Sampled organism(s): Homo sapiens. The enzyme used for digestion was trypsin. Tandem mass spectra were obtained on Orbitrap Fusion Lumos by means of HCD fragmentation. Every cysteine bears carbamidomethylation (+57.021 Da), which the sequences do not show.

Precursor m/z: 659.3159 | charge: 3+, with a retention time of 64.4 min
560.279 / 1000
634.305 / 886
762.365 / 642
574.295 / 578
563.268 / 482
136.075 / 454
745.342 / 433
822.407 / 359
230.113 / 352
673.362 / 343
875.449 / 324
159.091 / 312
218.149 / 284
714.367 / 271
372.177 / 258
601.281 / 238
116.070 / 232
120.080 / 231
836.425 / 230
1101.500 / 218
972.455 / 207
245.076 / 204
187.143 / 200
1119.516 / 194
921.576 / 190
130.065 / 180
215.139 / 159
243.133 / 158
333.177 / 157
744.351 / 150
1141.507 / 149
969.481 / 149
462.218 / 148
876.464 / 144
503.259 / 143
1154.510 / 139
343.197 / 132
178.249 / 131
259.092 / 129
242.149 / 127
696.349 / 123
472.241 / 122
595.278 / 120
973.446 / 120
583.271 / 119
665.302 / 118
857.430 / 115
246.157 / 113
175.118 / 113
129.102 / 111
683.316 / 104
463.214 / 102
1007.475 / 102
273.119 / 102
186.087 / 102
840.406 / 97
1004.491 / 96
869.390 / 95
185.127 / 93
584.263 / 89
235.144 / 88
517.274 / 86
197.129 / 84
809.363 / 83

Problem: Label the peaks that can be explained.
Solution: 218.149 [y2], 333.177 [y3], 462.218 [y4], 563.268 [y5], 634.305 [y6], 762.365 [y7], 875.449 [y8], 1004.491 [y9], 1119.516 [y10], 230.113 [b2], 343.197 [b3], 472.241 [b4], 601.281 [b5], 714.367 [b6], 857.430 [b7], 972.455 [b8], 1101.500 [b9], 129.102 [y1-H2O], 744.351 [y7-H2O], 745.342 [y7-NH3], 583.271 [b5-H2O], 584.263 [b5-NH3], 696.349 [b6-H2O], 840.406 [b7-NH3], 215.139 [int LE-CO], 242.149 [int QL], 243.133 [int LE], 245.076 [int DE], 259.092 [int EE], 372.177 [int LEE]

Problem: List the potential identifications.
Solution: TQLEELE(me)DELQATEDAK, probability 0.90

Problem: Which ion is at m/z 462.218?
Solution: Identity of m/z 462.218: y4 - the last 4 residues (EDAK), charge 1+.